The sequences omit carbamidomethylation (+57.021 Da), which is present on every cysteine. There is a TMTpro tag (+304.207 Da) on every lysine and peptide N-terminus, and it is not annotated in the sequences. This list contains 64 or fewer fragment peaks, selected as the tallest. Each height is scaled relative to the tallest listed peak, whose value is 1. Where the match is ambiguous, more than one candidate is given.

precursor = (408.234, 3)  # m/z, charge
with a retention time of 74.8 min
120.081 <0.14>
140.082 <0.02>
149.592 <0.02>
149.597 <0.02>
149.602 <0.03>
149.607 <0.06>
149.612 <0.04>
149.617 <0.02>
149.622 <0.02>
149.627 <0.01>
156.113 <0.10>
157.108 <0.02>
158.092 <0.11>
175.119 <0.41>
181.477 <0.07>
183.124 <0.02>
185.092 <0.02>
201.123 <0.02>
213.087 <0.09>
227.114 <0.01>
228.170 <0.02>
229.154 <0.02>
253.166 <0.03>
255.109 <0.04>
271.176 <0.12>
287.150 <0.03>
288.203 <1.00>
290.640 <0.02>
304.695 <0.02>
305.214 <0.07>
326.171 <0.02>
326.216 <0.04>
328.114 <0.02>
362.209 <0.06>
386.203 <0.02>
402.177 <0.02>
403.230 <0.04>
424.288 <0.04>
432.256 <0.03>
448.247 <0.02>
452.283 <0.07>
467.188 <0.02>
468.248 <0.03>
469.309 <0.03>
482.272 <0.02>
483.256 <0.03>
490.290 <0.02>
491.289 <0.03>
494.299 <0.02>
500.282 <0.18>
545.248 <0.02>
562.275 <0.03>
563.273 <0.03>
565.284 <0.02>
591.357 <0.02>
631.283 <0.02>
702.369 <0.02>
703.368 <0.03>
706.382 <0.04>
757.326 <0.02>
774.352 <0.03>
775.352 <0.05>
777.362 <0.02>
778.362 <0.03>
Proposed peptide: FRDPDLR
Est. probability: 0.99
Elemental formula: C48[13C]7H88N14[15N]2O15
Fragment assignments: 120.081: Imm-F, 157.108: y1-H2O, 158.092: y1-NH3, 175.119: y1, 185.092: int. DP-CO, 213.087: int. DP, 271.176: y2-NH3, 288.203: y2, 304.695: b2++, 305.214: tag ion, 326.171: int. PDL, 328.114: int. DPD, 362.209: b3++, 403.230: y3, 424.288: a1, 452.283: b1, 468.248: b5++, 482.272: y4-H2O, 483.256: y4-NH3, 500.282: y4, 591.357: b2-NH3, 706.382: b3-NH3

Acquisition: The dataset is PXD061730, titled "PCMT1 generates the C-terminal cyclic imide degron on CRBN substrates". Organisms in this study: Homo sapiens and Mus musculus. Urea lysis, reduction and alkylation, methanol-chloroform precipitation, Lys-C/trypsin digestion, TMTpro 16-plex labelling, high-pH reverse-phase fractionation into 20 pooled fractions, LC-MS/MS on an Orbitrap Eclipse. Conditions of this sample: run type: fraction series; material: hippocampus; tmt channels: wild type and Crbn knockout mice (4 each); fraction: 4. Cleaved with trypsin. Acquired on Orbitrap Eclipse with HCD.